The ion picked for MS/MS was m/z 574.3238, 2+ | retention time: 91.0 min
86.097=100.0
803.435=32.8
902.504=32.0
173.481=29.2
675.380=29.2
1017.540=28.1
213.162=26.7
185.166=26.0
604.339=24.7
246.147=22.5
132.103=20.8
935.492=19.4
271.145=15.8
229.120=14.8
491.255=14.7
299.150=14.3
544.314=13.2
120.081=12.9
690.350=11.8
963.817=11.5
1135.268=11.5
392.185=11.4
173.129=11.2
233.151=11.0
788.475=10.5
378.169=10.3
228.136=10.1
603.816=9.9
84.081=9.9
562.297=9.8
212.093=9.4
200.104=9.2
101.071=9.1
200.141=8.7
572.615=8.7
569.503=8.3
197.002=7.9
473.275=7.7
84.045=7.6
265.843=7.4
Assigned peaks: 132.10 y1, 246.15 y2, 473.28 y4, 544.31 y5, 935.49 y8, 213.16 b2, 491.26 b4, 604.34 b5, 675.38 b6, 803.44 b7, 902.50 b8, 228.14 y2-H2O, 229.12 y2-NH3, 1017.54 y9-NH3, 185.17 a2, 200.10 internal AQ, 378.17 internal VYD, 392.19 internal YDI, 84.05 imm. Q-NH3, 86.10 imm. L/I, 101.07 imm. Q
Top candidate: IVYDIAQVNL, probability 99%
Mods: none
Precursor error: +4.0 ppm
Matched intensity: 68%
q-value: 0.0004
Species: Homo sapiens
Order not shown by the fragments: I1-V2, Y3-D4

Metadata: The sample is from Homo sapiens. Sample details: run type: fraction series; strain: SK-N-MC expressing HLA-A*02:01; material: cells; health: Ewing sarcoma; treatment: untreated; extract: HLA class I peptides (bb7.2 immunoprecipitation); fraction: 6. No protease digestion was performed before the peptides were measured. Acquired on Orbitrap Fusion.